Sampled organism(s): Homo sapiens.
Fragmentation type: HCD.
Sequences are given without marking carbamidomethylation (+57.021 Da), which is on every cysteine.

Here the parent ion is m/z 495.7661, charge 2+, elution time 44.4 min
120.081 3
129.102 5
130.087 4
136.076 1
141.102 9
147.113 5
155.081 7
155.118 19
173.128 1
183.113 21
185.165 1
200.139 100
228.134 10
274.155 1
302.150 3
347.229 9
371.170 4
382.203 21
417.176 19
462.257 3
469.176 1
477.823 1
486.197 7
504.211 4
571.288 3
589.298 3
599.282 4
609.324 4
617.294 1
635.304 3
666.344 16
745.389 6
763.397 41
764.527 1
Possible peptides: {"NIPGFDSIK": "confident, 99%"}
Theoretical neutral mass: 989.5182 Da | Precursor error: -0.6 ppm | Protein's organism: Homo sapiens | Measured neutral mass: 989.518 Da
Peak annotations: 120.081 is F immonium | 129.102 is y1-H2O+ | 130.087 is y1-NH3+ | 147.113 is y1+ | 155.081 is internal PG | 200.139 is a2+ | 228.134 is b2+ | 302.150 is internal PGF | 347.229 is y3+ | 417.176 is internal PGFD | 462.257 is y4+ | 504.211 is internal PGFDS | 609.324 is y5+ | 617.294 is internal PGFDSI | 666.344 is y6+ | 745.389 is y7-H2O+ | 763.397 is y7+